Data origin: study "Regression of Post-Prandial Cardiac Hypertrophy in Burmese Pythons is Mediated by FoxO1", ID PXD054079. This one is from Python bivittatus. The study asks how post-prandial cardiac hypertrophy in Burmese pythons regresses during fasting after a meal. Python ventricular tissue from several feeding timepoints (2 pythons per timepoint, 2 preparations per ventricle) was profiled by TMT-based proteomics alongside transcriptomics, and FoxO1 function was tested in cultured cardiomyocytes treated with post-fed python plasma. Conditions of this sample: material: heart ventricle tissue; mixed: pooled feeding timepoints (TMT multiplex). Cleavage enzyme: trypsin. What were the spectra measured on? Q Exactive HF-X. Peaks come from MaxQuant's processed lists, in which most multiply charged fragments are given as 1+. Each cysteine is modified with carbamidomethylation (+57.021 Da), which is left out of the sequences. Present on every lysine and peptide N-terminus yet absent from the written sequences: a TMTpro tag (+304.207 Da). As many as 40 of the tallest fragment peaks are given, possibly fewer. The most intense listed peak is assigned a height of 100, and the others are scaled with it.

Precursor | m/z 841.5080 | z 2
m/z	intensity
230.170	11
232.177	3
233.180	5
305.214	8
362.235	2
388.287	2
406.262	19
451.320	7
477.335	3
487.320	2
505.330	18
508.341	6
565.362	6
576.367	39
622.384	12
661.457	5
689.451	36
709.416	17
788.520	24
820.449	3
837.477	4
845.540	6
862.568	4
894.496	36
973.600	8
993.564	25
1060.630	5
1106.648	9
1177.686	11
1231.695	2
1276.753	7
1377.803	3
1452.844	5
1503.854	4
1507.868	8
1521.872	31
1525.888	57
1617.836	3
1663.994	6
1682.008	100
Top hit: TVAIVGQSGGGK
Posterior probability: 99%
PTMs: only the fixed ones; Formula: C61[13C]14H130N16[15N]4O22; Cleavages seen: 11 of 11; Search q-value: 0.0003; From protein: Mitochondrial potassium channel ATP-binding subunit (ABCB8, A0A9F2RCT7); Species: Python bivittatus; Observed mass: 1681.001 Da
Peak identities:
305.214	whole tag
406.262	b1
451.320	y1
477.335	a2
487.320	b2-H2O
505.330	b2
508.341	y2
565.362	y3
576.367	b3
622.384	y4
661.457	a4
689.451	b4
709.416	y5
788.520	b5
820.449	y6-NH3
837.477	y6
845.540	b6
894.496	y7
973.600	b7
993.564	y8
1060.630	b8
1106.648	y9
1177.686	y10
1231.695	b11
1276.753	y11
1682.008	precursor